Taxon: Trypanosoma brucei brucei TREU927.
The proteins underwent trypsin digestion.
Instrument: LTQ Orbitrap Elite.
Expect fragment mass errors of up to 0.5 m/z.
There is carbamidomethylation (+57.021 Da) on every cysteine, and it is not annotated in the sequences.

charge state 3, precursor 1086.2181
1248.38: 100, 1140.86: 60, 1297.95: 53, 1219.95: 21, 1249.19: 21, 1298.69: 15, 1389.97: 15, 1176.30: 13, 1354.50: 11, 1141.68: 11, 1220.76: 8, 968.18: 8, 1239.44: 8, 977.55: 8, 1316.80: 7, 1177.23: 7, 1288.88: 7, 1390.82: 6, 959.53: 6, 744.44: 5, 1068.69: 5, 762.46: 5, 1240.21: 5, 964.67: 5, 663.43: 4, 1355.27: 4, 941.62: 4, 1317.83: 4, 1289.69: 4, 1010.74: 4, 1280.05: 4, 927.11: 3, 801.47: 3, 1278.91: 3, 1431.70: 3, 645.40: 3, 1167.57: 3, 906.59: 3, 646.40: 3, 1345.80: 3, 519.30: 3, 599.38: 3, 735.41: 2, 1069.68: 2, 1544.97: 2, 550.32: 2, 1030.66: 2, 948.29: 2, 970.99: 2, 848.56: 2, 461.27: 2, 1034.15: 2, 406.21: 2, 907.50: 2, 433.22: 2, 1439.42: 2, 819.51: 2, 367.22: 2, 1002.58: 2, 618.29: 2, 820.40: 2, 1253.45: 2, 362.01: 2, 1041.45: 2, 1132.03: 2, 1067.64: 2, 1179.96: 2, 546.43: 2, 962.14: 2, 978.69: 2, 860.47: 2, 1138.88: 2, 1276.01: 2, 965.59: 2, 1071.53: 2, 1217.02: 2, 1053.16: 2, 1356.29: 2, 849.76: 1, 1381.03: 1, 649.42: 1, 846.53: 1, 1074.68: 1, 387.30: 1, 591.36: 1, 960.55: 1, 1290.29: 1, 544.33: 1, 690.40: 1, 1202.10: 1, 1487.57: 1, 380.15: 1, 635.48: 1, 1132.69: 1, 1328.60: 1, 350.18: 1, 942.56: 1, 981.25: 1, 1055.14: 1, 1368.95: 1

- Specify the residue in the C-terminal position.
  R, that is, arginine.

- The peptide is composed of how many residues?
  30 amino acid residues.

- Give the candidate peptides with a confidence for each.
  YDTVAIVGSAPTFPHGVIDPIEELSEIACR, 90%

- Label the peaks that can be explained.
  y3 at 406.21, b4-H2O at 461.27, y4 at 519.30, b5 at 550.32, b6-H2O at 645.40, b6 at 663.43, y6 at 735.41, b7-H2O at 744.44, b7 at 762.46, b8-H2O at 801.47, y7 at 848.56, y7 isotope at 849.76, b9 at 906.59, b9 isotope at 907.50, y17++ at 968.18, b19++ at 970.99, y20++ or b22++ at 1140.86, y21++ at 1176.30, y22++ at 1219.95, y23++ at 1248.38, y24++ at 1297.95, y11-H2O at 1298.69, y11 at 1316.80, y11 isotope at 1317.83, y25++ at 1354.50, y26++ at 1389.97, y12 at 1431.70, y13 at 1544.97

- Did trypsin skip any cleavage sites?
  None were missed.

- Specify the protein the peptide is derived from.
  sphinganine-1-phosphate aldolase (Tb06.4F7.930, Q585W1), residues 254 to 283.

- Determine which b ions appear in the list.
  b5, b6, b7, b9 and b19.

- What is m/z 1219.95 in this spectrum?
  m/z 1219.95 corresponds to y22++, i.e. the last 22 residues (SAPTFPHGVIDPIEELSEIACR), charge 2+.